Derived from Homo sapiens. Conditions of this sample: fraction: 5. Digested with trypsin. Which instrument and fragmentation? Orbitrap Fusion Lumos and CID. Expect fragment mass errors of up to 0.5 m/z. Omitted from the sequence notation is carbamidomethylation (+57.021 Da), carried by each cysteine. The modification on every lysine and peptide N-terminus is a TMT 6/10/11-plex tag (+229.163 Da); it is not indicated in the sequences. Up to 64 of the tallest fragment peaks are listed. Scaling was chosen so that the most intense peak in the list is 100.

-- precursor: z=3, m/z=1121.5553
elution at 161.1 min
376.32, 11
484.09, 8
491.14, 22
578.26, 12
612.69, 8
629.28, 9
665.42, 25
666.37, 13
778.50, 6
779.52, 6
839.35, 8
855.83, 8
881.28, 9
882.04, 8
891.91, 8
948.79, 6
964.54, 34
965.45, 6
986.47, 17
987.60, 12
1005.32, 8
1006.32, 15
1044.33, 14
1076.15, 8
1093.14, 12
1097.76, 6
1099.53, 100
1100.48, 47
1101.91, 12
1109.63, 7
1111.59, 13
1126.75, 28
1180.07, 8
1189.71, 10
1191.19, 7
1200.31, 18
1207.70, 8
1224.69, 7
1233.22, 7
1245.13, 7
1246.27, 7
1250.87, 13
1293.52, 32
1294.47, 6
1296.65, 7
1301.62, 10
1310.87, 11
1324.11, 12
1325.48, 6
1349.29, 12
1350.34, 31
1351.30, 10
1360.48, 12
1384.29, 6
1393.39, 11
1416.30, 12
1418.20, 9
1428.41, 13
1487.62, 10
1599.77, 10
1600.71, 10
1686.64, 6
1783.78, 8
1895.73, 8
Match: SFCSQFLPEEQAEIDQLFDALSSDK
Conf.: 99%
Mods: only the fixed ones | Elemental formula: C143[13C]8H230N32[15N]2O50S | Calculated mass: 3361.6430 Da | Intensity explained: 55% | Backbone bonds with an ion: 14 of 24 | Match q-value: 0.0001 | From protein: MTOR-associated protein MEAK7 (MEAK7, Q6P9B6) | Organism: Homo sapiens | Observed mass: 3361.644 Da
Ion assignments: b_7 at 1099.53 | b_7+i at 1100.48 | y_7 at 964.54 | b_20^2 at 1293.52 | b_17^2 at 1126.75 | y_4 at 665.42 | b_18^2 at 1200.31 | b_6 at 986.47 | b_15^2 at 1006.32 | y_8 at 1111.59 | y_4+i at 666.37 | b_6+i at 987.60 | y_3 at 578.26 | y_1 at 376.32 | b_22^2 at 1393.39 | y_19-H2O^2 at 1180.07 | b_5 at 839.35 | y_9-NH3 at 1207.70 | b_13^2 at 891.91 | y_13^2 at 855.83 | y_9 at 1224.69 | b_18-H2O^2 at 1191.19 | b_14^2 at 948.79 | y_5 at 778.50 | y_7+i at 965.45 | b_22-H2O^2 at 1384.29